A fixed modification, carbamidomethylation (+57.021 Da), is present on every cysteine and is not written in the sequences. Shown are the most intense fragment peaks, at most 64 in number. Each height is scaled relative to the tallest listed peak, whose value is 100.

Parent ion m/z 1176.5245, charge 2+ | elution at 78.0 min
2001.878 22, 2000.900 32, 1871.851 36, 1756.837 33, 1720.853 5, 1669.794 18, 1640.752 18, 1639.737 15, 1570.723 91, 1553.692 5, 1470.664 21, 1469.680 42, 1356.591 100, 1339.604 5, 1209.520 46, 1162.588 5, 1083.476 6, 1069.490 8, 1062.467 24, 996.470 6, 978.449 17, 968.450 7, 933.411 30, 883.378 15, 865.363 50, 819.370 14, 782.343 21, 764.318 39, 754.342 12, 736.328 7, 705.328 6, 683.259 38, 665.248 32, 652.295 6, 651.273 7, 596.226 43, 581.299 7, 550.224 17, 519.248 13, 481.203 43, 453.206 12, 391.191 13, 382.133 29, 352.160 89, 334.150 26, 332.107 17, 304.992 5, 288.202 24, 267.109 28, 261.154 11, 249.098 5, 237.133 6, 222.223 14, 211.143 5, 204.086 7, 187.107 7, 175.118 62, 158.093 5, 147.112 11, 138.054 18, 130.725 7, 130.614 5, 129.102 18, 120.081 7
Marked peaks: 175.118 = y1, 391.191 = y3, 519.248 = y4, 705.328 = y5, 819.370 = y6, 933.411 = y7, 1062.467 = y8, 1209.520 = y9, 1356.591 = y10, 1469.680 = y11, 1570.723 = y12, 1669.794 = y13, 1756.837 = y14, 1871.851 = y15, 2000.900 = y16, 1069.490 = y17²⁺, 352.160 = b3, 481.203 = b4, 596.226 = b5, 683.259 = b6, 782.343 = b7, 883.378 = b8, 996.470 = b9, 158.093 = y1-NH3, 1553.692 = y12-NH3, 334.150 = b3-H2O, 665.248 = b6-H2O, 764.318 = b7-H2O, 865.363 = b8-H2O, 978.449 = b9-H2O, 187.107 = a2, 453.206 = a4, 237.133 = int. VH, 249.098 = int. HE-H2O, 267.109 = int. HE, 332.107 = int. EDS, 382.133 = int. HED, 120.081 = immonium F
Sequence: DVHEDSVTIFFENNWQSER
P(correct): 0.99
Modified residues: none | Protein match: RNA-binding protein FXR2 (Fxr2, Q9WVR4) | Position in protein: 32-50 | Taxon: Mus musculus

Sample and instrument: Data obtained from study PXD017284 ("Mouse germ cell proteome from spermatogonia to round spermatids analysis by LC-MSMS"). Source organism: Mus musculus. The sample: material: male germ cells; fraction: fraction 1. Digestion protease: trypsin. Acquisition: HCD on Q Exactive HF.